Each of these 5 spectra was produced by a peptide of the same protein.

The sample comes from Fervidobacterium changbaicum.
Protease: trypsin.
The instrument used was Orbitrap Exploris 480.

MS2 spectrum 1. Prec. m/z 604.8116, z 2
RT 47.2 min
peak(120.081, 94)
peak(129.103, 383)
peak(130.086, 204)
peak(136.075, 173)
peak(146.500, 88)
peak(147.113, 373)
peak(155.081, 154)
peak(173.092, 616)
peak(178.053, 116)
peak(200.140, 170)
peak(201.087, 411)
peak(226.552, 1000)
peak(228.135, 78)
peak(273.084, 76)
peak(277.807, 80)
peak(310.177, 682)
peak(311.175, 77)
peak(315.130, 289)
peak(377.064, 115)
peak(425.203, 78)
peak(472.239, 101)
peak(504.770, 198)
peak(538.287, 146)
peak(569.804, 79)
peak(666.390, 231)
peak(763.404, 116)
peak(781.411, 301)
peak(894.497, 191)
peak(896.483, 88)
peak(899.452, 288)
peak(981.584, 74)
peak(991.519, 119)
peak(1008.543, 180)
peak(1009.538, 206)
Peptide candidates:
1. AENLDKLDYK - 99%
Fragment matches:
m/z 129.103: y1-H2O
m/z 130.086: y1-NH3
m/z 136.075: Imm-Y
m/z 147.113: y1
m/z 173.092: a2
m/z 200.140: internal NL-CO
m/z 201.087: b2
m/z 228.135: internal NL
m/z 310.177: y2
m/z 315.130: b3
m/z 425.203: y3
m/z 472.239: internal DKLD
m/z 504.770: y8++
m/z 538.287: y4
m/z 666.390: y5
m/z 763.404: y6-H2O
m/z 781.411: y6
m/z 894.497: y7
m/z 899.452: b8
m/z 991.519: y8-NH3
m/z 1008.543: y8
m/z 1009.538: y8 isotope

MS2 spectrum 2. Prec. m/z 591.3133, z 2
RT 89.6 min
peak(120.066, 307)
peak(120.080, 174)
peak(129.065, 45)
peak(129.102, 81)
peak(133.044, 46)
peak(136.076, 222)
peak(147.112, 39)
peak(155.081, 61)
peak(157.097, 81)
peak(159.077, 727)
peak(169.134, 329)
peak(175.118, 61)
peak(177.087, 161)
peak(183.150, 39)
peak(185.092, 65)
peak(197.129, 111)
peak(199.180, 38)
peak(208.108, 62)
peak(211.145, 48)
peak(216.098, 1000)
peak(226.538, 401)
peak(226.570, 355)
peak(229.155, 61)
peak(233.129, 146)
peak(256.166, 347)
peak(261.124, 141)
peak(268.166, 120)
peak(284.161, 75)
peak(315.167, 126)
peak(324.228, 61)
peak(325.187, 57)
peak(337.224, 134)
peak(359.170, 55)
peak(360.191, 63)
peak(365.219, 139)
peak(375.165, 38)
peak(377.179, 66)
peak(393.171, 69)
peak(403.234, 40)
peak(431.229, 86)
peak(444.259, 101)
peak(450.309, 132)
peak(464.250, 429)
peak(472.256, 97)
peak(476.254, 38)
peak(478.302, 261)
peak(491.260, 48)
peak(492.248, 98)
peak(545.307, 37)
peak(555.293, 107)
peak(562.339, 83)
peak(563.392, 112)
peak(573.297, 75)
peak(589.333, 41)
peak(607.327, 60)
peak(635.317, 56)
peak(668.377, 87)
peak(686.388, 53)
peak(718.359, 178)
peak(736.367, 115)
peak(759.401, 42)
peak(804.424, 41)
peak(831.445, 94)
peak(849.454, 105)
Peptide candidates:
1. YPVAGFTIVGGT - 99%
Fragment matches:
m/z 120.066: y1
m/z 120.080: Imm-F
m/z 129.065: internal AG
m/z 129.102: internal VG-CO
m/z 136.076: Imm-Y
m/z 157.097: internal VG
m/z 159.077: y2-H2O
m/z 169.134: internal PV-CO
m/z 177.087: y2
m/z 197.129: internal PV
m/z 216.098: y3-H2O
m/z 233.129: a2
m/z 261.124: b2
m/z 268.166: internal PVA
m/z 315.167: y4-H2O
m/z 325.187: internal PVAG
m/z 360.191: b3
m/z 377.179: internal AGFT
m/z 403.234: a4
m/z 431.229: b4
m/z 472.256: internal PVAGF
m/z 607.327: a6
m/z 635.317: b6
m/z 718.359: b7-H2O
m/z 736.367: b7
m/z 804.424: y9-H2O
m/z 831.445: b8-H2O
m/z 849.454: b8

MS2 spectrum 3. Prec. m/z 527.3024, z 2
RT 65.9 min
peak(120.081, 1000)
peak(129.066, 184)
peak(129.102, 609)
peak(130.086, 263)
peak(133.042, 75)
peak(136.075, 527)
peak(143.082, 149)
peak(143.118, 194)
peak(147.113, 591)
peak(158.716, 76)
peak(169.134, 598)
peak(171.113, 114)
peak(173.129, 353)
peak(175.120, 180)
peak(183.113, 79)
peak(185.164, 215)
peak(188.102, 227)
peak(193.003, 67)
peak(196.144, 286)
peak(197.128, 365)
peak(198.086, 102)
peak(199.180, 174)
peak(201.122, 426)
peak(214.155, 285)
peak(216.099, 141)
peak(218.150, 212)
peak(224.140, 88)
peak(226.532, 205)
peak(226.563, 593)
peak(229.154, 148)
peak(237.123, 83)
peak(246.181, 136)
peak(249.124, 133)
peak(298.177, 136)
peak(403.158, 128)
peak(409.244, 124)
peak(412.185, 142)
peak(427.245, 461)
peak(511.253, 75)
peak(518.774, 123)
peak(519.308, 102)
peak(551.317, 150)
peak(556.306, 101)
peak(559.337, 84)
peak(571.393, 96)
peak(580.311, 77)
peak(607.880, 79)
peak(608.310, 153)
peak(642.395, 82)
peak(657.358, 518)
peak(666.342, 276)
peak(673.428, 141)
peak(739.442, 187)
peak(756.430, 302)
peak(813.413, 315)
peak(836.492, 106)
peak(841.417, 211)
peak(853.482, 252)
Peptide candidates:
1. LSPVTFYVK - 99%
Fragment matches:
m/z 120.081: Imm-F
m/z 129.102: y1-H2O
m/z 130.086: y1-NH3
m/z 136.075: Imm-Y
m/z 147.113: y1
m/z 169.134: internal PV-CO
m/z 173.129: a2
m/z 183.113: b2-H2O
m/z 197.128: internal PV
m/z 201.122: b2
m/z 229.154: y2-NH3
m/z 246.181: y2
m/z 249.124: internal TF
m/z 298.177: b3
m/z 409.244: y3
m/z 412.185: internal TFY
m/z 427.245: y7++
m/z 511.253: internal VTFY
m/z 608.310: internal PVTFY
m/z 657.358: y5
m/z 756.430: y6
m/z 853.482: y7

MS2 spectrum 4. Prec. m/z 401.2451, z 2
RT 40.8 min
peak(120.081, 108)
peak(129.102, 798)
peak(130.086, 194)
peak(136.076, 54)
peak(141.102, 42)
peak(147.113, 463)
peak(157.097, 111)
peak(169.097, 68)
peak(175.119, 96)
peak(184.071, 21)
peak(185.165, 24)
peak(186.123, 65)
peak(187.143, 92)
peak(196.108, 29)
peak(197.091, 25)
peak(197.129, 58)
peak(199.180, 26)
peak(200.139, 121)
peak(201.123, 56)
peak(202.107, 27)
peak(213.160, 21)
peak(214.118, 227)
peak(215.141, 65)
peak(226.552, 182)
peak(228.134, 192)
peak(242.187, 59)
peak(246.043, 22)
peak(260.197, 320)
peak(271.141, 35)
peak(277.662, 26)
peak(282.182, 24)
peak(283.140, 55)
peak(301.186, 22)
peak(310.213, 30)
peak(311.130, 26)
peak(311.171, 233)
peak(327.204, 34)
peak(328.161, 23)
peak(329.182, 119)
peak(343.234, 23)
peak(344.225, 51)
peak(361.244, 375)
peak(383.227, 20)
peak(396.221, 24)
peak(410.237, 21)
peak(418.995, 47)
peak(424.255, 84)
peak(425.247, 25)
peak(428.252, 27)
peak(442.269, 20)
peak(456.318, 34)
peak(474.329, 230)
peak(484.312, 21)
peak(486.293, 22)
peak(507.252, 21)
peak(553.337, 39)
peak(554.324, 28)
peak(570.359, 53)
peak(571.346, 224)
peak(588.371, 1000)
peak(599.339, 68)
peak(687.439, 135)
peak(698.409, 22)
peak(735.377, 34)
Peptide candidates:
1. GGVNLTLK - 99%
Fragment matches:
m/z 129.102: y1-H2O
m/z 130.086: y1-NH3
m/z 147.113: y1
m/z 157.097: internal GV
m/z 186.123: a3
m/z 196.108: b3-H2O
m/z 200.139: internal NL-CO
m/z 214.118: b3
m/z 228.134: internal NL
m/z 242.187: y2-H2O
m/z 260.197: y2
m/z 271.141: internal GVN
m/z 311.171: internal NLT-H2O
m/z 327.204: internal VNL
m/z 328.161: b4
m/z 329.182: internal NLT
m/z 343.234: y3-H2O
m/z 344.225: y6++
m/z 361.244: y3
m/z 428.252: internal VNLT
m/z 442.269: internal NLTL
m/z 456.318: y4-H2O
m/z 474.329: y4
m/z 570.359: y5-H2O
m/z 571.346: y5-NH3
m/z 588.371: y5
m/z 687.439: y6

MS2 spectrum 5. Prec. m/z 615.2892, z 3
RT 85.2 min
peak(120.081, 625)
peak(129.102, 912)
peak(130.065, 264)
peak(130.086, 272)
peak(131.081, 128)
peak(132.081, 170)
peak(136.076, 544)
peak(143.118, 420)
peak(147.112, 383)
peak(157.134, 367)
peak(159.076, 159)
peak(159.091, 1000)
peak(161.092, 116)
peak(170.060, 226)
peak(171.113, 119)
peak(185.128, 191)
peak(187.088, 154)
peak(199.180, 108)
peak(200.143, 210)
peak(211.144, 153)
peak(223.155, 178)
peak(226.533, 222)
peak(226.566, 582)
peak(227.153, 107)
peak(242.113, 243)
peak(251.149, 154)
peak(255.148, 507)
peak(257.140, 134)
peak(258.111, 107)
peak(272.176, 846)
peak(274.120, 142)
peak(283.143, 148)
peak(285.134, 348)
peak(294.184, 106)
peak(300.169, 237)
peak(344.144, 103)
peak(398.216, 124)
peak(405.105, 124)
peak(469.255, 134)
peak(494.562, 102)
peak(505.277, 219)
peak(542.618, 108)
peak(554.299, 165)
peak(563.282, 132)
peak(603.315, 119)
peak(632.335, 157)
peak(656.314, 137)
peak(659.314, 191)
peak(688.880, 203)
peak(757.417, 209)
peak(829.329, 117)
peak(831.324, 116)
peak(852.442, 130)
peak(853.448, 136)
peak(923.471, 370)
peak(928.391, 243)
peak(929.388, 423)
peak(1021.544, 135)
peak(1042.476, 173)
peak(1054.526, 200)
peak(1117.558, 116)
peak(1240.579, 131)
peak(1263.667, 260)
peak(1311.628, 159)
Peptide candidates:
1. GTTSWADAMADFKDSLK - 99%
Fragment matches:
m/z 120.081: Imm-F
m/z 129.102: y1-H2O
m/z 130.086: y1-NH3
m/z 131.081: a2
m/z 147.112: y1
m/z 159.076: b2
m/z 159.091: Imm-W
m/z 242.113: b3-H2O
m/z 274.120: internal AMA
m/z 563.282: y10++
m/z 656.314: y12++
m/z 852.442: y7
m/z 853.448: y7 isotope
m/z 923.471: y8
m/z 1054.526: y9
m/z 1240.579: y11
m/z 1311.628: y12

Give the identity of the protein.
Uncharacterized protein (CBS1_07155, A0AAE5XCQ6).

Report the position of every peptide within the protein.
GGVNLTLK (82-89), GTTSWADAMADFKDSLK (122-138), YPVAGFTIVGGT (171-182), AENLDKLDYK (250-259), LSPVTFYVK (314-322).

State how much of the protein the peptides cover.
Of 445 residues, they cover 56 (13%).